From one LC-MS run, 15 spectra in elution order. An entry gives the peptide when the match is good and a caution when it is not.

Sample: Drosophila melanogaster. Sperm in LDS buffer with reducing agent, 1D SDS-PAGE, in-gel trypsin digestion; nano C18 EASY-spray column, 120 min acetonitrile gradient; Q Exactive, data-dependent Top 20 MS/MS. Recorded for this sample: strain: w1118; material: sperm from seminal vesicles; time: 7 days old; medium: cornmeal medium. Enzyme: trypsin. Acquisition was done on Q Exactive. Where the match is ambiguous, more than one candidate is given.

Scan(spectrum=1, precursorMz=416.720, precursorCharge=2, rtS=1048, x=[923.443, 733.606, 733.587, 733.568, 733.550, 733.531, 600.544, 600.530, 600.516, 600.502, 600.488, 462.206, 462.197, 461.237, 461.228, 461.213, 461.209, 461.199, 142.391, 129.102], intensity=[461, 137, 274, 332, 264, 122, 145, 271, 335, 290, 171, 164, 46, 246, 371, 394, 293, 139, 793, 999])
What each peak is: 461.213 is y4, 129.102 is y1-H2O
What it could be:
- KKDPC[Carbamidomethyl]GK - possible, 60%

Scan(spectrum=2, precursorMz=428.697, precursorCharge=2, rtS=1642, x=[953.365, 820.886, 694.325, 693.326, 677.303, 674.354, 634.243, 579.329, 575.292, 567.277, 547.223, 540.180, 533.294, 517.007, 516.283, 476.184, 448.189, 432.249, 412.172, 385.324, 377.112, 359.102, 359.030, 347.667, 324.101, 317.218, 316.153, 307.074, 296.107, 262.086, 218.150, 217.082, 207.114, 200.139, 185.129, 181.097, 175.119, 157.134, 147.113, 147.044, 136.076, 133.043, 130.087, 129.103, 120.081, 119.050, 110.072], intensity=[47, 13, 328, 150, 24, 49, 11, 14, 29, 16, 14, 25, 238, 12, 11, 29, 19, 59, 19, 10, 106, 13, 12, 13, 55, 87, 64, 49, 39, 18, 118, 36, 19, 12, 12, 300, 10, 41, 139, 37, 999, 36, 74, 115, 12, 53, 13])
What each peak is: 147.113 is y1, 218.150 is y2, 317.218 is y3, 432.249 is y4, 533.294 is y5, 693.326 is y6, 324.101 is b2, 540.180 is b4, 129.103 is y1-H2O, 130.087 is y1-NH3, 200.139 is y2-H2O, 296.107 is a2, 217.082 is int TD, 262.086 is int C[Carbamidomethyl]T, 316.153 is int TDV, 359.102 is int C[Carbamidomethyl]TD-H2O, 377.112 is int C[Carbamidomethyl]TD, 476.184 is int C[Carbamidomethyl]TDV, 133.043 is imm C(cam), 136.076 is imm Y
What it could be:
- YC[Carbamidomethyl]TDVAK - confident, 99%
Molecular formula: C36H57N9O13S; Calculated mass: 855.3797 Da; Organism: Drosophila melanogaster

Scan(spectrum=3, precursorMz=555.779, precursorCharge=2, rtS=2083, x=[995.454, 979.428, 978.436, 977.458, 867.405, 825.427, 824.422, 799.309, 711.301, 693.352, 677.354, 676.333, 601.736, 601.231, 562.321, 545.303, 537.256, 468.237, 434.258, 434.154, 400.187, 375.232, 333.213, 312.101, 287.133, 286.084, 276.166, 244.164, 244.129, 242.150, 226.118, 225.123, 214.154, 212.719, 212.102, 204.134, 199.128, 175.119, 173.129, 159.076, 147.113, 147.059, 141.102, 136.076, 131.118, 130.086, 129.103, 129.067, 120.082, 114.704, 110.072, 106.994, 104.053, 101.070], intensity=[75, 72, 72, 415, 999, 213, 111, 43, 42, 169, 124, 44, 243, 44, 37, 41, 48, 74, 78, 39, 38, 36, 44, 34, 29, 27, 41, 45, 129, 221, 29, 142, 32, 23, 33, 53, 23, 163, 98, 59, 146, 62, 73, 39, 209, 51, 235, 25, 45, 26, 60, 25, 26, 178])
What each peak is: 175.119 is y1, 276.166 is y2, 375.232 is y3, 677.354 is y6, 824.422 is y7, 159.076 is b2, 287.133 is b3, 468.237 is y8-NH3++, 101.070 is imm Q, 120.082 is imm F
What it could be:
- TGQFSNTVTR - probable, 90%
Molecular formula: C46H75N15O17; Calculated mass: 1109.5465 Da; Organism: Drosophila melanogaster

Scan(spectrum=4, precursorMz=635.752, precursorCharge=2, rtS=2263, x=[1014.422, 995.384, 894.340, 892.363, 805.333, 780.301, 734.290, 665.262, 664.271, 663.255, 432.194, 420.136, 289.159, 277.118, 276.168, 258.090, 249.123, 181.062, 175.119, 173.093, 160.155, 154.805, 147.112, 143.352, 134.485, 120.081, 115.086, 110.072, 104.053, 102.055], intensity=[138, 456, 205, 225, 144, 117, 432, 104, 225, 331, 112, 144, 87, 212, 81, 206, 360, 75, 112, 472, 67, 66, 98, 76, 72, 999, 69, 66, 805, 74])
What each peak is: 175.119 is y1, 289.159 is y2, 664.271 is y5, 277.118 is b2, 249.123 is a2, 102.055 is imm E, 104.053 is imm M, 120.081 is imm F
What it could be:
- FETNDMDENR - probable, 90%
Molecular formula: C50H75N15O22S; Calculated mass: 1269.4932 Da; Organism: Drosophila melanogaster

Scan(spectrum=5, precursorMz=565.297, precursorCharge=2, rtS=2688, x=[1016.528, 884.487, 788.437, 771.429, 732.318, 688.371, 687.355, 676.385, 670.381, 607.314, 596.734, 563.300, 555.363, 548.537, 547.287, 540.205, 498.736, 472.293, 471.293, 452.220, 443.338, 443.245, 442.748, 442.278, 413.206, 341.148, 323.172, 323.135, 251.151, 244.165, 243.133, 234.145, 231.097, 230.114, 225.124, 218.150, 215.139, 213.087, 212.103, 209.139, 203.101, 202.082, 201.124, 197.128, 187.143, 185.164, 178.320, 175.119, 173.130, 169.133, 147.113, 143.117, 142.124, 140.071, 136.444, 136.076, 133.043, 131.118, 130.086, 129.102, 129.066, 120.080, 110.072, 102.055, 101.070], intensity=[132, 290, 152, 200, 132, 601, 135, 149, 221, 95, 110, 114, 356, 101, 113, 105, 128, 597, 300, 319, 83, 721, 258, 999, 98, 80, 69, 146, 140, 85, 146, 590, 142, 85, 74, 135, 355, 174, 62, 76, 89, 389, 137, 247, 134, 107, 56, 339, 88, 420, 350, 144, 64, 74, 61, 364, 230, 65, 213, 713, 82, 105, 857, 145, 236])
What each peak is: 175.119 is y1, 442.278 is y4, 555.363 is y5, 670.381 is y6, 771.429 is y7, 231.097 is b2, 213.087 is b2-H2O, 341.148 is b3-H2O, 102.055 is a1, 203.101 is a2, 101.070 is imm Q
What it could be:
- ETQTDIPIGR - confident, 99%
Molecular formula: C47H80N14O18; Calculated mass: 1128.5775 Da; Organism: Drosophila melanogaster

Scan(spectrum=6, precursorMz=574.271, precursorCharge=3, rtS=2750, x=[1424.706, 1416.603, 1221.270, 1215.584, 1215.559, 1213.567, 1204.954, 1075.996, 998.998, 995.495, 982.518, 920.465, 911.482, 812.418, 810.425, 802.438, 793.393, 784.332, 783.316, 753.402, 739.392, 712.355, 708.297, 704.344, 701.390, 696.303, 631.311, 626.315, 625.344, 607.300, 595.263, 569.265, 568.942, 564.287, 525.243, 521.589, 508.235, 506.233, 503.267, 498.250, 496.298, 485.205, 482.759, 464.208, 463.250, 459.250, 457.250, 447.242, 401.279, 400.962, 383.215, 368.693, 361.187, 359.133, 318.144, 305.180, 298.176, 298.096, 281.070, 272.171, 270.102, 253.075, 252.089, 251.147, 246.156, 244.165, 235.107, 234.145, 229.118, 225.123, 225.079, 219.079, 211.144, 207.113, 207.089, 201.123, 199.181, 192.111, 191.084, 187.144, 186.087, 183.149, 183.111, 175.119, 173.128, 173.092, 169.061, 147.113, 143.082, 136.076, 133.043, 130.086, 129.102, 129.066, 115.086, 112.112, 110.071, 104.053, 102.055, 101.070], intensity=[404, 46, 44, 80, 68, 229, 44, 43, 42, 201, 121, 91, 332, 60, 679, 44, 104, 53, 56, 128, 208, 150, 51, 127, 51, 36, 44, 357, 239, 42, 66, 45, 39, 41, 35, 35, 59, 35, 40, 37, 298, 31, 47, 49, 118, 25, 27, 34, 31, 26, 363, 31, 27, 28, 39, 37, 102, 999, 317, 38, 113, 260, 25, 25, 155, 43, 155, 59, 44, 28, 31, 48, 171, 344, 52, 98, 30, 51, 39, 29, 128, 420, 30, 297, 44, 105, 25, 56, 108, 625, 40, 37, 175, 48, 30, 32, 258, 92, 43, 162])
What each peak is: 175.119 is y1, 246.156 is y2, 383.215 is y3, 192.111 is y3++, 496.298 is y4, 625.344 is y5, 753.402 is y6, 810.425 is y7, 995.495 is y9, 498.250 is y9++, 1213.567 is y11, 607.300 is y11++, 712.355 is y13++, 298.096 is b2, 508.235 is b4, 595.263 is b5, 783.316 is b7, 368.693 is y6-NH3++, 793.393 is y7-NH3, 920.465 is y8-H2O, 708.297 is b6-H2O, 133.043 is a1, 270.102 is a2, 173.128 is int IS-CO, 183.111 is int IS-H2O, 183.149 is int PI-CO, 186.087 is int GQ, 191.084 is int SM-CO, 201.123 is int IS, 211.144 is int PI, 219.079 is int SM, 298.176 is int PIS, 101.070 is imm Q, 102.055 is imm E, 104.053 is imm M, 110.071 is imm H
What it could be:
- C[Carbamidomethyl]HPISMGQGQEIHAR - confident, 99%
Molecular formula: C70H113N25O22S2; Calculated mass: 1719.7933 Da; Organism: Drosophila melanogaster
Probably co-isolated: YATALYSAASK, charge 2, m/z 573.29; its peaks: 147.113 is y1, 234.145 is y2, 235.107 is b2, 305.180 is y3, 463.250 is y5, 626.315 is y6, 739.392 is y7, 911.482 is y9, 982.518 is y10

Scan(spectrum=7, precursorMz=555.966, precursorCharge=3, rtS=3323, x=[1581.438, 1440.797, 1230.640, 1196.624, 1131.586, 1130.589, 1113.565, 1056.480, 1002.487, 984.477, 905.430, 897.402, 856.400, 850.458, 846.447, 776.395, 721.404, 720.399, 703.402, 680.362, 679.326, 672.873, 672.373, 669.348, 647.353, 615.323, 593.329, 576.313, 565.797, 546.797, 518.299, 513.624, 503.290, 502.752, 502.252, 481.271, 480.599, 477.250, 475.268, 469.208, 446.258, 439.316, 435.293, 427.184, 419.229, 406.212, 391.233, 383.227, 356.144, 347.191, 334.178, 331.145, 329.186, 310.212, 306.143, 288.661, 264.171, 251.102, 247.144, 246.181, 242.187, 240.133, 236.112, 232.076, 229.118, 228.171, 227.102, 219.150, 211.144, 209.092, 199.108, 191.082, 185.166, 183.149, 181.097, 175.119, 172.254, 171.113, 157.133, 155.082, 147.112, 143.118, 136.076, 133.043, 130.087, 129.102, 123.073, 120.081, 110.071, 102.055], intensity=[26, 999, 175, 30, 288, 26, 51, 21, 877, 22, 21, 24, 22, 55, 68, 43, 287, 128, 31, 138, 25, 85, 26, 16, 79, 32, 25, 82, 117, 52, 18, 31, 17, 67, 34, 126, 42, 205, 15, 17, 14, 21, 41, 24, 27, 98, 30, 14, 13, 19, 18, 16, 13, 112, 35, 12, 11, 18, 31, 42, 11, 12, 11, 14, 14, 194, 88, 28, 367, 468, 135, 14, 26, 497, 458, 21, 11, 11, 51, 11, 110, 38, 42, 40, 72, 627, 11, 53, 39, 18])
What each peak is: 147.112 is y1, 246.181 is y2, 406.212 is y3, 477.250 is y4, 576.313 is y5, 288.661 is y5++, 647.353 is y6, 776.395 is y7, 905.430 is y8, 1002.487 is y9, 1130.589 is y10, 565.797 is y10++, 615.323 is y11++, 720.399 is y13++, 480.599 is y13+++, 227.102 is b2, 129.102 is y1-H2O, 130.087 is y1-NH3, 228.171 is y2-H2O, 984.477 is y9-H2O, 1113.565 is y10-NH3, 209.092 is b2-H2O, 306.143 is b3-H2O, 419.229 is b4-H2O, 518.299 is b5-H2O, 102.055 is a1, 199.108 is a2, 310.212 is int PIV, 331.145 is int VAC[Carbamidomethyl], 356.144 is int PEE, 427.184 is int PEEA, 133.043 is imm C(cam)
What it could be:
- EPPIVKPEEAVAC[Carbamidomethyl]VK - confident, 99%
Molecular formula: C74H124N18O23S; Calculated mass: 1664.8807 Da; Organism: Drosophila melanogaster

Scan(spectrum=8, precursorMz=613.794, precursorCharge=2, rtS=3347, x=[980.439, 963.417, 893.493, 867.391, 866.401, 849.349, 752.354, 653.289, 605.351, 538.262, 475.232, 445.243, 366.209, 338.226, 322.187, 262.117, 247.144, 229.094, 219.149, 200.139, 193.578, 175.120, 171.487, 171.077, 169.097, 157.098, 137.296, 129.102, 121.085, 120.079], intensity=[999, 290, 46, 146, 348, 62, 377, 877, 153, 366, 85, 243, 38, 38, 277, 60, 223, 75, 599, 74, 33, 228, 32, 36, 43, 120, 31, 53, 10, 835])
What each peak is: 175.120 is y1, 322.187 is y2, 538.262 is y4, 653.289 is y5, 752.354 is y6, 866.401 is y7, 980.439 is y8, 247.144 is b2, 475.232 is b4, 963.417 is y8-NH3, 219.149 is a2, 229.094 is int NN, 262.117 is int FN, 120.079 is imm F
What it could be:
- VFNNVDSEFR - confident, 99%
Molecular formula: C54H79N15O18; Calculated mass: 1225.5728 Da; Organism: Drosophila melanogaster

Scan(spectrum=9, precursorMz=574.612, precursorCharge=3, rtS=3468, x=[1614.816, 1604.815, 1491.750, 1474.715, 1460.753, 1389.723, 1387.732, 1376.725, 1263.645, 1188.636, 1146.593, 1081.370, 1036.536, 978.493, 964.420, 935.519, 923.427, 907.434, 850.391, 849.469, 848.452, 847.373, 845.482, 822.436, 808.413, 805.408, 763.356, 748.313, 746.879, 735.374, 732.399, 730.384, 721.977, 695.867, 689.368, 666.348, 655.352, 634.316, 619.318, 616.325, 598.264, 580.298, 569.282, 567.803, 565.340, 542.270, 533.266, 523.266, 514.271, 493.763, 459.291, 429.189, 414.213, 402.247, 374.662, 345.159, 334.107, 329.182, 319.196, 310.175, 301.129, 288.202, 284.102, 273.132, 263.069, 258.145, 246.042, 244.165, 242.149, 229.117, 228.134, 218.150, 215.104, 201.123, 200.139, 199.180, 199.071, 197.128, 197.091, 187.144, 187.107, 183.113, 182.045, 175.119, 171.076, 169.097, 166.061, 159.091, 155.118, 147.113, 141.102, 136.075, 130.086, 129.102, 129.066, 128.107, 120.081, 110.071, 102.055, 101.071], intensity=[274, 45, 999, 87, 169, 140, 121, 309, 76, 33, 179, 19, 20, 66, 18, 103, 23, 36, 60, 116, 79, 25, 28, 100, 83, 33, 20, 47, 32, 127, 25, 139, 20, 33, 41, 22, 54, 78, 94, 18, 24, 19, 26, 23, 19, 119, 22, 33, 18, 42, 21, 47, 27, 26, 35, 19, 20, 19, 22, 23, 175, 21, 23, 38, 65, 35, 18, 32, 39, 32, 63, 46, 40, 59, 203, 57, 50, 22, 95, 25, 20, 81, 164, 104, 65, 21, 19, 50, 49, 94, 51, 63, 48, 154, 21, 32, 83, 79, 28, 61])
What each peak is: 147.113 is y1, 459.291 is y4, 619.318 is y5, 732.399 is y6, 845.482 is y7, 666.348 is y11++, 730.384 is y13++, 263.069 is b2, 334.107 is b3, 129.102 is y1-H2O, 130.086 is y1-NH3, 258.145 is y2-NH3, 199.071 is b2-CH4SO, 101.071 is imm Q
What it could be:
- DM[Oxidation]AGQDDKLIC[Carbamidomethyl]ALQK - probable, 90%
Molecular formula: C70H120N20O26S2; Calculated mass: 1720.8124 Da

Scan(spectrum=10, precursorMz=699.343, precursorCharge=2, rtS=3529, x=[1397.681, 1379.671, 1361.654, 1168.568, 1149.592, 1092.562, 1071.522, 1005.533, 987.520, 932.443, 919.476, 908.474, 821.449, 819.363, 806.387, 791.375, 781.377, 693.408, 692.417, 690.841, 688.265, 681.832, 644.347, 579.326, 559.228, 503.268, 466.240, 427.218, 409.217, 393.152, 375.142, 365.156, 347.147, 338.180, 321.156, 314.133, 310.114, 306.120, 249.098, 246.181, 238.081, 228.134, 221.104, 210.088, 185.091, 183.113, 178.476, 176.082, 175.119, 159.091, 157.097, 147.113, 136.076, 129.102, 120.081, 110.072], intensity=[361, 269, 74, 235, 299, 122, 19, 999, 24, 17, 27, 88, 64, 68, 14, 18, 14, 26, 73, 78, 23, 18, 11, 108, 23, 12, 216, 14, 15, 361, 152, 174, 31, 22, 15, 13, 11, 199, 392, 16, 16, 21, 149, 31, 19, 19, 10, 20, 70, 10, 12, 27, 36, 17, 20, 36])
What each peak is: 175.119 is y1, 338.180 is y2, 409.217 is y3, 466.240 is y4, 579.326 is y5, 692.417 is y6, 821.449 is y7, 908.474 is y8, 1005.533 is y9, 503.268 is y9++, 1092.562 is y10, 1149.592 is y11, 249.098 is b2, 306.120 is b3, 393.152 is b4, 819.363 is b8, 932.443 is b9, 321.156 is y2-NH3, 987.520 is y9-H2O, 375.142 is b4-H2O, 559.228 is b6-H2O, 688.265 is b7-H2O, 221.104 is a2, 365.156 is a4, 690.841 is precursor-NH3++, 1397.681 is precursor, 157.097 is int SP-CO, 185.091 is int SP, 314.133 is int PSE, 427.218 is int PSEL, 110.072 is imm H, 136.076 is imm Y
What it could be:
- [Gln->pyro-Glu]-QHGSPSELIGAYR - confident, 99%
Molecular formula: C61H92N18O20; Calculated mass: 1396.6735 Da; Organism: Drosophila melanogaster

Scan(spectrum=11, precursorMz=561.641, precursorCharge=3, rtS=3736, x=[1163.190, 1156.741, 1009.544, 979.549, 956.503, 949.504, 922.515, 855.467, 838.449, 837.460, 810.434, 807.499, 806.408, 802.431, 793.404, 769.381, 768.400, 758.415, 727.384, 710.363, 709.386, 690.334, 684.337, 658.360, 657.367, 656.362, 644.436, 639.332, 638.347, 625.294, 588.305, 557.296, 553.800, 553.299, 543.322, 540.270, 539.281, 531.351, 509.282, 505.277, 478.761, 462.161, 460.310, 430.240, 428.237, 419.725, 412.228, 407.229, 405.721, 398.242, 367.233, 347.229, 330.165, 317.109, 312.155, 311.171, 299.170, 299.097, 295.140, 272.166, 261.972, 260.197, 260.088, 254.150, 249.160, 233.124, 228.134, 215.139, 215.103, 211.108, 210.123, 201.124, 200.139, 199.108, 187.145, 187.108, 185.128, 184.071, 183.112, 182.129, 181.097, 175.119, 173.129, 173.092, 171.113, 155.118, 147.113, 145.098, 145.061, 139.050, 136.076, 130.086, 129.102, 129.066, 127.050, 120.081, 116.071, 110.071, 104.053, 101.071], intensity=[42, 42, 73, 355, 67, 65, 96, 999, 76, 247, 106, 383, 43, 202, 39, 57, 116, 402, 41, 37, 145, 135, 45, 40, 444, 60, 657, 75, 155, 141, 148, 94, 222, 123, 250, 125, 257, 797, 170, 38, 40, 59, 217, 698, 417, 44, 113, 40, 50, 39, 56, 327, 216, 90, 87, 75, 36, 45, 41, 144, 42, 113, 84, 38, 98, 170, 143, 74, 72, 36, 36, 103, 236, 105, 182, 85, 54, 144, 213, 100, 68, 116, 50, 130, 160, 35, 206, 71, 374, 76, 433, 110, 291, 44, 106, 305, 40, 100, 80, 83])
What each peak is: 175.119 is y1, 430.240 is y4, 543.322 is y5, 272.166 is y5++, 657.367 is y6, 758.415 is y7, 855.467 is y8, 428.237 is y8++, 478.761 is y9++, 228.134 is b2, 557.296 is b5, 656.362 is b6, 412.228 is y4-H2O, 837.460 is y8-H2O, 419.725 is y8-NH3++, 1009.544 is y10-H2O, 505.277 is y10-H2O++, 210.123 is b2-H2O, 211.108 is b2-NH3, 311.171 is b3-H2O, 312.155 is b3-NH3, 539.281 is b5-H2O, 540.270 is b5-NH3, 638.347 is b6-H2O, 639.332 is b6-NH3, 709.386 is b7-H2O, 810.434 is b8-H2O, 101.071 is a1, 200.139 is a2, 330.165 is int TLD
What it could be:
- QVTLDVATPTNLGTPR - confident, 99%
Molecular formula: C72H123N21O25; Calculated mass: 1681.8999 Da; Organism: Drosophila melanogaster
Probably co-isolated: GSGDYIALSLK, charge 2, m/z 562.30; its peaks: 145.061 is b2, 147.113 is y1, 260.197 is y2, 317.109 is b4, 347.229 is y3, 460.310 is y4, 531.351 is y5, 644.436 is y6, 807.499 is y7, 979.549 is y9

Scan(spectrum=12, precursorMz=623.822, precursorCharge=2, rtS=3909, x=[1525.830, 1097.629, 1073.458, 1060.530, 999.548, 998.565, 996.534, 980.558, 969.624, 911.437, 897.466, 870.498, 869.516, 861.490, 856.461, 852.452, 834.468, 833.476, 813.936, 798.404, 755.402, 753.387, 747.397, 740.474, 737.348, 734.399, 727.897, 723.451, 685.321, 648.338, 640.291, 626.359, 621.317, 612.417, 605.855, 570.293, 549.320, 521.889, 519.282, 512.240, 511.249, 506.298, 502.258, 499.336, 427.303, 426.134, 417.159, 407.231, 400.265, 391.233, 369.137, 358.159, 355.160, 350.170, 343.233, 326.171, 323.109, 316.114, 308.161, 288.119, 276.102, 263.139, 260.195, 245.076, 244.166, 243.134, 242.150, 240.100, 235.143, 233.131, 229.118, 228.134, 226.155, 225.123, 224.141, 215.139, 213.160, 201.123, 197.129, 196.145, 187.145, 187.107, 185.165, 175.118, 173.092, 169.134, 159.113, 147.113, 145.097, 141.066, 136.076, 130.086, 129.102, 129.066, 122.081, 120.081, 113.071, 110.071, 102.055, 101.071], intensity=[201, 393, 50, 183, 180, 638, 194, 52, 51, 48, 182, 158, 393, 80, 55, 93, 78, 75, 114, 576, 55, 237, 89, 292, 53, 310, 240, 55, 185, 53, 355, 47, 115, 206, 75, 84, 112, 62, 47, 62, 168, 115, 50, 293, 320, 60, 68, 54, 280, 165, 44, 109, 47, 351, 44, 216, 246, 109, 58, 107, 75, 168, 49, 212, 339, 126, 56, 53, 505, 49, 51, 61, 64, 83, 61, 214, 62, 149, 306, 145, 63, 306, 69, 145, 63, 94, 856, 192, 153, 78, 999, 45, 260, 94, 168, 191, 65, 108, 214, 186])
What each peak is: 147.113 is y1, 260.195 is y2, 407.231 is y3, 570.293 is y4, 685.321 is y5, 798.404 is y6, 897.466 is y7, 1060.530 is y8, 187.107 is b2, 350.170 is b3, 129.102 is y1-H2O, 130.086 is y1-NH3, 343.233 is y3-CH4SO, 506.298 is y4-CH4SO, 833.476 is y7-CH4SO, 996.534 is y8-CH4SO, 159.113 is a2, 426.134 is int DYM[Oxidation], 136.076 is imm Y
What it could be:
- SVYVIDYM[Oxidation]LK - confident, 99%
Molecular formula: C58H91N11O17S; Calculated mass: 1245.6315 Da; Organism: Drosophila melanogaster
Probably co-isolated: QLTADEIVEEQLVRPK, charge 3, m/z 623.34; its peaks: 242.150 is b2, 244.166 is y2, 400.265 is y3, 499.336 is y4, 612.417 is y5, 740.474 is y6, 869.516 is y7, 998.565 is y8, 1097.629 is y9

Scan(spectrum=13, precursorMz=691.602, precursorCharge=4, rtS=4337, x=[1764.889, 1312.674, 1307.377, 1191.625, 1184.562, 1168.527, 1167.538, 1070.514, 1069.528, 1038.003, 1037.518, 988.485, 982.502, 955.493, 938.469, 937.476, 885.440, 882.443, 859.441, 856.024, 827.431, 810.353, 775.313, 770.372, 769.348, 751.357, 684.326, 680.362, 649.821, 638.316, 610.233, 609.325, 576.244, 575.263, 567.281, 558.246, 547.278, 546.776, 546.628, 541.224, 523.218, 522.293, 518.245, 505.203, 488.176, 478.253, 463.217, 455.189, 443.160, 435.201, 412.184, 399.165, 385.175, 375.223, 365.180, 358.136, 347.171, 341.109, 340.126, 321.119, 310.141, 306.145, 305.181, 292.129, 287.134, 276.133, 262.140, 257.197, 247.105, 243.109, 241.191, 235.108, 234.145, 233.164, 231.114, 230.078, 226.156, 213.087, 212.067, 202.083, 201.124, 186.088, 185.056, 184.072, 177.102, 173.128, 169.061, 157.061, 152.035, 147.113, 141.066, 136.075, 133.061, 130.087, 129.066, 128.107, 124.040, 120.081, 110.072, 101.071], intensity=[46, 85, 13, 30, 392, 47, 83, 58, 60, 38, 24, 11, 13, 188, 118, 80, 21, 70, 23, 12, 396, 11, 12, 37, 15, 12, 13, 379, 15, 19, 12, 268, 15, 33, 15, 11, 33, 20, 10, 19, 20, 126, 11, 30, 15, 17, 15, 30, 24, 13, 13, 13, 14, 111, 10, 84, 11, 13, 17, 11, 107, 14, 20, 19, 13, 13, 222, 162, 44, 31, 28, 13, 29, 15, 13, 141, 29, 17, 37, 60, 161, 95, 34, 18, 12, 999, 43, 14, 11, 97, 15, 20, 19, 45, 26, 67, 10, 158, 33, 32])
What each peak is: 147.113 is y1, 234.145 is y2, 305.181 is y3, 567.281 is y5, 638.316 is y6, 769.348 is y7, 385.175 is y7++, 882.443 is y8, 1312.674 is y12, 988.485 is y18++, 186.088 is b2, 287.134 is b3, 885.440 is b9, 130.087 is y1-NH3, 751.357 is y7-H2O, 169.061 is b2-NH3, 770.372 is b8-H2O, 1764.889 is b17-H2O, 101.071 is imm Q, 110.072 is imm H, 120.081 is imm F
What it could be:
- GQTSGFLPPDPKPEPPHVIMAFDASK - probable, 90%
Molecular formula: C126H191N31O37S; Calculated mass: 2762.3738 Da

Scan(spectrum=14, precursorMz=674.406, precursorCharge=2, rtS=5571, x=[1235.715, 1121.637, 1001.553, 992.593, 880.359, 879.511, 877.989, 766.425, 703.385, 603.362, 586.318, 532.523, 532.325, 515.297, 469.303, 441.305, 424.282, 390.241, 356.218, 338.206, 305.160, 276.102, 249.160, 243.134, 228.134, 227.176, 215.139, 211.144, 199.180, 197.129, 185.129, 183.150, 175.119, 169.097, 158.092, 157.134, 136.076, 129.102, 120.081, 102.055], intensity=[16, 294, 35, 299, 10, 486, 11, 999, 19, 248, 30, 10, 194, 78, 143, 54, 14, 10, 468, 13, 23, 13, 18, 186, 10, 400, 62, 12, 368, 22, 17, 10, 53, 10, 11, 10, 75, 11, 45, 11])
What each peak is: 175.119 is y1, 532.325 is y4, 603.362 is y5, 766.425 is y6, 879.511 is y7, 992.593 is y8, 1121.637 is y9, 227.176 is b2, 356.218 is b3, 469.303 is b4, 158.092 is y1-NH3, 305.160 is y2-NH3, 515.297 is y4-NH3, 338.206 is b3-H2O, 199.180 is a2, 441.305 is a4, 169.097 is int AP, 183.150 is int PI-CO, 211.144 is int PI, 215.139 is int LE-CO, 243.134 is int LE, 390.241 is int LIY, 102.055 is imm E, 120.081 is imm F, 136.076 is imm Y
What it could be:
- ILELIYAPIFR - confident, 99%
Molecular formula: C67H106N14O15; Calculated mass: 1346.7962 Da

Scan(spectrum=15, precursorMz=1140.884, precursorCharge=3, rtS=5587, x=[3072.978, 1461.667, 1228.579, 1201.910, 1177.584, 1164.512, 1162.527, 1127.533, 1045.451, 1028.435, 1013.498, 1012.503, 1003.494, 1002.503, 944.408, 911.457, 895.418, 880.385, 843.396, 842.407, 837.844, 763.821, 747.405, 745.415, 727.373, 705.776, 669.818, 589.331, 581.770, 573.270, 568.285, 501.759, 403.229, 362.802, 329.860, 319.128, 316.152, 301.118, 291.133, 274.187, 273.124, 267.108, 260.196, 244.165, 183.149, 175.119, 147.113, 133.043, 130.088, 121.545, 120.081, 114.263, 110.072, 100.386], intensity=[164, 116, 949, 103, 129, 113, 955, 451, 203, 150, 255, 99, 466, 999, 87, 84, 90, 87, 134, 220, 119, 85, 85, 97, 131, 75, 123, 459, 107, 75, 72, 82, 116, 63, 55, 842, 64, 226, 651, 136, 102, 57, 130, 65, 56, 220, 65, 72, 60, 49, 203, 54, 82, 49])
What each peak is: 175.119 is y1, 274.187 is y2, 403.229 is y3, 589.331 is y5, 745.415 is y7, 1002.503 is y9, 501.759 is y9++, 1162.527 is y10, 581.770 is y10++, 1461.667 is y13, 316.152 is b3, 944.408 is b9, 1045.451 is b10, 1028.435 is b10-NH3, 120.081 is imm F, 133.043 is imm C(cam)
What it could be:
- LSDSPANQMTPTIFAQSAVDALC[Carbamidomethyl]PC[Carbamidomethyl]GVSVEVR - probable, 90%
Molecular formula: C144H234N40O50S3; Calculated mass: 3419.6160 Da; Organism: Drosophila melanogaster